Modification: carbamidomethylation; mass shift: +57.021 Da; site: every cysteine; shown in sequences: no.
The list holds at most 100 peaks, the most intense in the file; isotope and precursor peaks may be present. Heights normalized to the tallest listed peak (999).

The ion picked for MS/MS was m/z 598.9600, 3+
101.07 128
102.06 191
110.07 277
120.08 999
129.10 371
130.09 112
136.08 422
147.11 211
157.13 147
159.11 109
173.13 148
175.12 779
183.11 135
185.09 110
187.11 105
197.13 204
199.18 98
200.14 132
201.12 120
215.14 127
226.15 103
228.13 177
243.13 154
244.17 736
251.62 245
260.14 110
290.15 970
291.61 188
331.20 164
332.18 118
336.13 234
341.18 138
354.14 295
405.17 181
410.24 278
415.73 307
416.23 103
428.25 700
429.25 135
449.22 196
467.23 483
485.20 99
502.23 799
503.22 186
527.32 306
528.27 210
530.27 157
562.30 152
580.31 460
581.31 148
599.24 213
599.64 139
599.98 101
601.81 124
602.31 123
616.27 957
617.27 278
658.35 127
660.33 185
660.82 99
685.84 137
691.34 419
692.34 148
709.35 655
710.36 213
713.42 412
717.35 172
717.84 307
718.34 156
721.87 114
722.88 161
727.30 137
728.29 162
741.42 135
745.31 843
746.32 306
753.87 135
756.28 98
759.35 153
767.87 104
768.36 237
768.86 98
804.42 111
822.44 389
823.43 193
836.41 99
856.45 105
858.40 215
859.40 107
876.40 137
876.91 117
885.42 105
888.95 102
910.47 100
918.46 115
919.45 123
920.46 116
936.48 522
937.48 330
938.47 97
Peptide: ESHLIELNIENPDDR selected as M+1
Match probability: 90%
Molecular formula: C75H120N22O29
Monoisotopic mass: 1792.8592 Da
Explained intensity: 50%
Bonds covered: 12 of 14
Protein's organism: Homo sapiens
Order taken from the database: E1-H3
Peak labels: y1 at 175.12, y2 at 290.15, y3 at 405.17, y4 at 502.23, y4 2+ at 251.62, y5 at 616.27, y6 at 745.31, y7 at 858.40, b3 at 354.14, b4 at 467.23, b5 at 580.31, b6 at 709.35, b7 at 822.44, b8 at 936.48, y4-NH3 at 485.20, y6-H2O at 727.30, y6-NH3 at 728.29, b3-H2O at 336.13, b4-H2O at 449.22, b5-H2O at 562.30, b6-H2O at 691.34, b8-H2O at 918.46, b8-NH3 at 919.45, a1 at 102.06, internal-LN-CO at 200.14, internal-IE-CO at 215.14, internal-LN at 228.13, internal-IE at 243.13, imm. H at 110.07, b5 M+1 at 581.31, y5 M+1 at 617.27, b6-H2O M+1 at 692.34, b6 M+1 at 710.36, y6 M+1 at 746.32, y7 M+1 at 859.40, b8-NH3 M+1 at 920.46, b8 M+1 at 937.48

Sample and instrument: The analysed material came from Homo sapiens. Conditions of this sample: material: peripheral blood mononuclear cells; treatment: inflammatory stimulation plus dexamethasone; extract: cytoplasmic proteins. The peptides come from proteins digested with trypsin. Precursor fragmentation: HCD.